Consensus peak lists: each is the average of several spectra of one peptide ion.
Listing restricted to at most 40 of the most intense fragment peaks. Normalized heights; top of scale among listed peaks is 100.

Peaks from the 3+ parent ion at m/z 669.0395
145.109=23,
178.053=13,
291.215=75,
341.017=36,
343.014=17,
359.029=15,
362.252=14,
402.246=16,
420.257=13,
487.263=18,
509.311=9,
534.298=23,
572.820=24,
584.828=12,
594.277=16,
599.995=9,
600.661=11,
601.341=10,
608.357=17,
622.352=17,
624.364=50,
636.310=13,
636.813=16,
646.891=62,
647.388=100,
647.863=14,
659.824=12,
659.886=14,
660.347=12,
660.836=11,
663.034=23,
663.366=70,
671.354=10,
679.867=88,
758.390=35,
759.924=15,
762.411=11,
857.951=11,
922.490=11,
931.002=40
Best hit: (itraq4)-NIDRDK(itraq4)NVDINEK(itraq4) - 0.99
Modified residues: an iTRAQ 4-plex tag on the N-terminus, an iTRAQ 4-plex tag on K6 and an iTRAQ 4-plex tag on K13; Molecular formula: C76[13C]9H145N24[15N]3O28; Explained intensity: 63%; Bonds covered: 8 of 12
Annotation: {"291.22": "y1", "420.26": "y2", "534.30": "y3", "647.39": "y4", "762.41": "y5", "624.36": "y8++", "759.92": "y10++", "487.26": "b3", "758.39": "b5", "572.82": "b7++", "622.35": "b8++", "679.87": "b9++", "857.95": "b12++", "402.25": "y2-H2O", "671.35": "b9-NH3++", "663.03": "precursor-H2O+++", "663.37": "precursor-NH3+++", "601.34": "int DK(itraq4)NV", "145.11": "cleaved tag"}

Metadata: The specimen is from Plasmodium falciparum. Fragmentation by HCD.